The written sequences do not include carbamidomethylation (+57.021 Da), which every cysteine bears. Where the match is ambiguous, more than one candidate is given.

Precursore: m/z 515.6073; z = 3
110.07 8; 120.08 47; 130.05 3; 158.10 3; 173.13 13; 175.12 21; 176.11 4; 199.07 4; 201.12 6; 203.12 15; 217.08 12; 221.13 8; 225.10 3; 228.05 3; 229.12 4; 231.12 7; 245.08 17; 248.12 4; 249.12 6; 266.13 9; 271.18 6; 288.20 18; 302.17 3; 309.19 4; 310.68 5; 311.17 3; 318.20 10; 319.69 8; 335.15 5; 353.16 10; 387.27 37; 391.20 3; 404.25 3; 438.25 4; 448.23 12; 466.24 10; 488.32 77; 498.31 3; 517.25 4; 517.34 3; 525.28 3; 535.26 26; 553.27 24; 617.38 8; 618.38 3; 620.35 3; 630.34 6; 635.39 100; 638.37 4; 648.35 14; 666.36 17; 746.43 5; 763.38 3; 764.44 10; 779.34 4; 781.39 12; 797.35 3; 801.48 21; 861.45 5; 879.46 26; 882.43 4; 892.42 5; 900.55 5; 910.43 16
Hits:
* GAHSLSLN(deam)EFTVIR, 99%
Mods: deamidation on N8
Formula: C68H109N19O22
Mass error: +0.4 ppm
Protein: Zinc finger and BTB domain-containing protein 46 (ZBTB46, Q86UZ6)
Location: 402-415
Neutral mass: 1543.800 Da
Order not fixed by the main ion series: G1-H3
Assigned peaks: y1+ = 175.12; y2+ = 288.20; y3+ = 387.27; y4+ = 488.32; y5+ = 635.39; y5++ = 318.20; y6+ = 764.44; y7+ = 879.46; b3+ = 266.13; b4+ = 353.16; b5+ = 466.24; b6+ = 553.27; b7+ = 666.36; b8+ = 781.39; b8++ = 391.20; b9+ = 910.43; y2-NH3+ = 271.18; y5-H2O+ = 617.38; y5-H2O++ = 309.19; y6-H2O+ = 746.43; y7-H2O+ = 861.45; b3-H2O+ = 248.12; b4-H2O+ = 335.15; b5-H2O+ = 448.23; b6-H2O+ = 535.26; b7-H2O+ = 648.35; b8-H2O+ = 763.38; b9-H2O+ = 892.42; a6+ = 525.28; a9+ = 882.43; int SL-CO = 173.13; int SL = 201.12; int N(deam)E-CO = 217.08; int FT-CO = 221.13; int HS = 225.10; int LN(deam) = 229.12; int N(deam)E = 245.08; int FT = 249.12; Imm-H = 110.07; Imm-F = 120.08
Apparently also in the isolation window: MVGNLLSLGK [z=2] - b2+ = 231.12; y4+ = 404.25; y5+ = 517.34; y8+ = 801.48; y9+ = 900.55

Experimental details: Biological source: Homo sapiens. The peptides come from proteins digested with trypsin. Fragmentation by HCD.